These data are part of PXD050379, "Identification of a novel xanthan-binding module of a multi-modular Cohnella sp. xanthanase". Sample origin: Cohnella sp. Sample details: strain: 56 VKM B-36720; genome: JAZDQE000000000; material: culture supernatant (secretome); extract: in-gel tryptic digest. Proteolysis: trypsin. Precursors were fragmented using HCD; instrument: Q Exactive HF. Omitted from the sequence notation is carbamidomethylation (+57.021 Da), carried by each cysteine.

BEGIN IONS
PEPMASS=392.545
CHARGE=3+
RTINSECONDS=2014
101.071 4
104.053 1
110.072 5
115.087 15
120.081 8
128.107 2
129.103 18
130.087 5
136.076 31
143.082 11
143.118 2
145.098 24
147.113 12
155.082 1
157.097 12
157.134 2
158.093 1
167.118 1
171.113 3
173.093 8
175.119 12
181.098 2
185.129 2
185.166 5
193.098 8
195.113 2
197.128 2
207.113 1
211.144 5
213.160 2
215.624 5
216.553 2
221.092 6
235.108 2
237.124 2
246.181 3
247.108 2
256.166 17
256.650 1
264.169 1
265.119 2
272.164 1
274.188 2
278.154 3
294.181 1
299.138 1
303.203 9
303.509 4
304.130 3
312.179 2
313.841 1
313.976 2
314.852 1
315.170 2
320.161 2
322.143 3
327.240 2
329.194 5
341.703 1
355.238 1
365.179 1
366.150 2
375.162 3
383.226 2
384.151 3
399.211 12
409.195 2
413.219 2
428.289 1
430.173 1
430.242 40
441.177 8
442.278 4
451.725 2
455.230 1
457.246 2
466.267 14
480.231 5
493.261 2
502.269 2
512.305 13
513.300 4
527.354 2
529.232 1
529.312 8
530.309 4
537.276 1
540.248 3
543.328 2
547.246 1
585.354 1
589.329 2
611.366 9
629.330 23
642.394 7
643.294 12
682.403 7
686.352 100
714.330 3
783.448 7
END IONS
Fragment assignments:
| m/z | ion |
|---|---|
| 175.119 | y_1 |
| 312.179 | y_2 |
| 399.211 | y_3 |
| 256.650 | y_4^2 |
| 611.366 | y_5 |
| 682.403 | y_6 |
| 341.703 | y_6^2 |
| 783.448 | y_7 |
| 502.269 | y_9^2 |
| 173.093 | b_2 |
| 158.093 | y_1-17 |
| 383.226 | y_7-18^2 |
| 493.261 | y_9-18^2 |
| 155.082 | b_2-18 |
| 375.162 | b_4-18 |
| 547.246 | b_6-18 |
| 145.098 | a_2 |
| 304.130 | GYT-18 internal |
| 322.143 | GYT internal |
| 110.072 | imm(H) |
| 136.076 | imm(Y) |
ID: TAGYTAVISHR
Chance of being right: 99%
Mods: none
Chemical formula: C51H82N16O16
Bonds covered: 8 of 10
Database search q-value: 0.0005
Protein: Enolase (eno, A0ABT6TPL8)
Location: 356-366
Precursor neutral mass: 1174.613 Da
Another precursor seems to contribute: VGYYGVK [z=2] - y_1 147.113, b_2 157.097, y_2 246.181, y_3 303.203, b_3 320.161, y_4 466.267, b_5 540.248, y_5 629.330, y_6 686.352